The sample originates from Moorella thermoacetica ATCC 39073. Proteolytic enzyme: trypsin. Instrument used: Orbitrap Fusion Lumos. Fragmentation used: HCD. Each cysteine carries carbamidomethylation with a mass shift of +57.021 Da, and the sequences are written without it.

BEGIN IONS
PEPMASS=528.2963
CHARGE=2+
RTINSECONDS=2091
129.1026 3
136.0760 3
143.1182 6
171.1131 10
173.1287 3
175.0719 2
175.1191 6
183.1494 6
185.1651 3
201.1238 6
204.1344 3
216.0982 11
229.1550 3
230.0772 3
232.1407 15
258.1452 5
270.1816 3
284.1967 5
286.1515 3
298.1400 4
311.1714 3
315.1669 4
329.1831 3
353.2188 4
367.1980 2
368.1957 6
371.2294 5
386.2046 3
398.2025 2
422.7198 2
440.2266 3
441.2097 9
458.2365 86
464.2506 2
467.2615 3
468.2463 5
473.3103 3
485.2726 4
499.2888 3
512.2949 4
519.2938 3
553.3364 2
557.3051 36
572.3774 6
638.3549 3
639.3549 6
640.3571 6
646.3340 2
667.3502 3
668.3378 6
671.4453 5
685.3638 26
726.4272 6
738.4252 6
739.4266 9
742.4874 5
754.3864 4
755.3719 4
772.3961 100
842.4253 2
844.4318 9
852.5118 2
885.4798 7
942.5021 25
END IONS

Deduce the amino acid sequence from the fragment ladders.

The precursor m/z of 528.2963 at charge 2+ translates to a neutral mass of 1054.578 Da.

y ladder, read from the C-terminal end, beginning with water plus a proton (19.018):
y1 175.1191: +156.1013 = R
y2 232.1407: +57.0216 = G
y4 458.2365: +226.0958 = a gap consistent with E + P
y5 557.3051: +99.0686 = V
y6 685.3638: +128.0587 = Q
y7 772.3961: +87.0323 = S
y8 885.4798: +113.0837 = L/I
y9 942.5021: +57.0223 = G
Last y ion to whole peptide (MH+): 113.08 = L/I

Beginning at a proton (1.007), read the b ions from the N-terminus:
b2 171.1131: +170.1058 = a gap consistent with A + V, or G + L/I
b3 284.1967: +113.0836 = L/I
b4 371.2294: +87.0327 = S
b5 499.2888: +128.0594 = Q

Result: LGLSQV<gap 226.0958>GR, incomplete where a mass is shown. Leu and Ile weigh the same, so both are written L.

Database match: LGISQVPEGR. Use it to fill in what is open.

- PE: calculated 226.095, observed 226.0958
Its calculated mass is 1054.577 Da, and the precursor gives 1054.578.

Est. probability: 99%
Peaks accounted for:
mz,ion
143.12,a2
171.11,b2
173.13,internal-IS-CO
175.12,y1
201.12,internal-IS
216.10,internal-SQ
232.14,y2
258.15,internal-GIS
284.20,b3
311.17,internal-ISQ-H2O
315.17,internal-SQV
329.18,internal-ISQ
353.22,b4-H2O
371.23,b4
386.20,internal-GISQ
440.23,y4-H2O
441.21,y4-NH3
458.24,y4
499.29,b5
519.29,prec-H2O 2+
557.31,y5
667.35,y6-H2O
668.34,y6-NH3
685.36,y6
754.39,y7-H2O
755.37,y7-NH3
772.40,y7
885.48,y8
942.50,y9
Looks chimeric with: AGGGAAVVLNVK [z=2] - y4 473.31, y5 572.38, y6 671.45, y7 742.49